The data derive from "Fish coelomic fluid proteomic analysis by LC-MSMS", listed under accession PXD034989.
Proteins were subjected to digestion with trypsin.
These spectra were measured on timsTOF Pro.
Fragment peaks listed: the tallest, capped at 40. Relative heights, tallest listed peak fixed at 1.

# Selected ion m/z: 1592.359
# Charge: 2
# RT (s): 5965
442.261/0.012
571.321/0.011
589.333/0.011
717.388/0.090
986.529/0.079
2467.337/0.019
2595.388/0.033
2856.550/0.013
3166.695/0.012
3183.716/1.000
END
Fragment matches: 2467.337: y22; 2595.388: y23 +Q; 442.261: b4; 589.333: b5 +F; 717.388: b6 +Q; 986.529: b9 +PAT; 571.321: b5-H2O; 3183.716: precursor
Peptide matches:
#1 TVQLFQPATPYTPTLSELIIENIEQPLK - 0.60
Neutral mass: 3182.703 Da